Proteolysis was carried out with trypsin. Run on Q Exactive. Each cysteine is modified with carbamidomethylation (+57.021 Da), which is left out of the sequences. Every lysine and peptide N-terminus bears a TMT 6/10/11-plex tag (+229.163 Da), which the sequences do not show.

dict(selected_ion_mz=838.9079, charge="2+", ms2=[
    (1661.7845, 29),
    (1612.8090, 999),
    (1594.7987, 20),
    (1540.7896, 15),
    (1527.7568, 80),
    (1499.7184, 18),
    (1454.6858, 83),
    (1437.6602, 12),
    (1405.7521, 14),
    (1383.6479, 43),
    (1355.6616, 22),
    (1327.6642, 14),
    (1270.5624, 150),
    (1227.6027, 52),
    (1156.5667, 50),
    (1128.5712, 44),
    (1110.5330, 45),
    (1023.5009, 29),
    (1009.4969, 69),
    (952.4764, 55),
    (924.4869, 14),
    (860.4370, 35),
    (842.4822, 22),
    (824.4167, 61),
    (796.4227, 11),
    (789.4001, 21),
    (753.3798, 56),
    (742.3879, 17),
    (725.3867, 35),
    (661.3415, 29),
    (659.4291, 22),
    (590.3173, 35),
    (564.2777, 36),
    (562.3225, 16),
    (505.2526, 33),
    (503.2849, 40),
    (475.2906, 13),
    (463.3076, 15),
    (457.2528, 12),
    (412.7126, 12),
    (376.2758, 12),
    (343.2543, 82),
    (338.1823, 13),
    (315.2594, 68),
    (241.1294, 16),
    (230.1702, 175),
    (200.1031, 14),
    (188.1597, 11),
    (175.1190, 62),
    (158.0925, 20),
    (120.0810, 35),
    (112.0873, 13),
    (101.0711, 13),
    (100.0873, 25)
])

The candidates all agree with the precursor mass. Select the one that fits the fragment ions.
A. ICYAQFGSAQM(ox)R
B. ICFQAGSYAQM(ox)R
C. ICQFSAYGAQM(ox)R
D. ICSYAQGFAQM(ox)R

D

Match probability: 0.99
Fragment ions:
* 175.1190 = y1 +R
* 343.2543 = b1 +I
* 503.2849 = b2 +C
* 590.3173 = b3 +S
* 753.3798 = b4 +Y
* 824.4167 = b5 +A
* 952.4764 = b6 +Q
* 1009.4969 = b7 +G
* 1156.5667 = b8 +F
* 1227.6027 = b9 +A
* 1355.6616 = b10 +Q
* 158.0925 = y1-NH3
* 457.2528 = y4-CH4SO
* 661.3415 = y6-CH4SO
* 789.4001 = y7-CH4SO
* 860.4370 = y8-CH4SO
* 1023.5009 = y9-CH4SO
* 1110.5330 = y10-CH4SO
* 1270.5624 = y11-CH4SO
* 315.2594 = a1
* 475.2906 = a2
* 562.3225 = a3
* 725.3867 = a4
* 796.4227 = a5
* 924.4869 = a6
* 1128.5712 = a8
* 1327.6642 = a10
* 101.0711 = imm(Q)
* 112.0873 = imm(R-NH3)
* 120.0810 = imm(F)
* 230.1702 = tag ion